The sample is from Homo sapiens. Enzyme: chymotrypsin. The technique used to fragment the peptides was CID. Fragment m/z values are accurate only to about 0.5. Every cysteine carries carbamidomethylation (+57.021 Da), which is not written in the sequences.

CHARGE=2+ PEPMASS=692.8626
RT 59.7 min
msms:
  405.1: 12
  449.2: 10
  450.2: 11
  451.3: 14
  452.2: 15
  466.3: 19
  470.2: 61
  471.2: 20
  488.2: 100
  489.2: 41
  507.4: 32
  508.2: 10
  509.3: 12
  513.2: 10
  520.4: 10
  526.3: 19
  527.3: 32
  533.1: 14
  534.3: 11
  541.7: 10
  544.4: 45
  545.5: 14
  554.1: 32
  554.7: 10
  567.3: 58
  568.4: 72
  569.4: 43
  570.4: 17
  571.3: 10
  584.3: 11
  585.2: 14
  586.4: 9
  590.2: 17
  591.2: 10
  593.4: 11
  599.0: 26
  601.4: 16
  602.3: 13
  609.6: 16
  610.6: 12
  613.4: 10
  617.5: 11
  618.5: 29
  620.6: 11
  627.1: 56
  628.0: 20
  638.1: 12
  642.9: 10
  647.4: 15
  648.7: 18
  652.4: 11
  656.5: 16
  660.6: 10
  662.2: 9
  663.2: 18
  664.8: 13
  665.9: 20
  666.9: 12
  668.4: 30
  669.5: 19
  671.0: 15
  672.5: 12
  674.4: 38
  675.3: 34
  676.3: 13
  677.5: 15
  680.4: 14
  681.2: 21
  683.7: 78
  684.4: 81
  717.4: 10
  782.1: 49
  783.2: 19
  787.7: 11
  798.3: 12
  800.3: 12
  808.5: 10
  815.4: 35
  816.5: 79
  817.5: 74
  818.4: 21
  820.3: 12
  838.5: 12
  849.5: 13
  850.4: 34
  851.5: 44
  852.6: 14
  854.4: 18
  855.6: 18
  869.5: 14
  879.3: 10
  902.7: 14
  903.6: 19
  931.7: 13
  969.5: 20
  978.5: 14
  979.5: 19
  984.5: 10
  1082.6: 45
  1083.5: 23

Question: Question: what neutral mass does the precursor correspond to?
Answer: Neutral mass: 1383.711 Da; formula: (m/z − 1.00728) × 2.

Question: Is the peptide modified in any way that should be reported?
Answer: No reportable modification.

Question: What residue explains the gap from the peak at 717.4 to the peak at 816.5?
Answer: The step is 99.1; valine (V) has residue mass 99.1 and matches it.

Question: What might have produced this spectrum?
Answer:
* NLRQGVDADINGL - 0.99

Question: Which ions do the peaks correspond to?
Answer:
717.4  y7
816.5  y8
668.4  b6
854.4  b8
969.5  b9
1082.6  b10
683.7  parent-H2O++
1083.5  b10 isotope

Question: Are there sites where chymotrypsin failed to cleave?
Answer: Missed after L2; count 1.

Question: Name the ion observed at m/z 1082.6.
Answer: Assignment for m/z 1082.6: b10, i.e. the first 10 residues (NLRQGVDADI), charge 1+.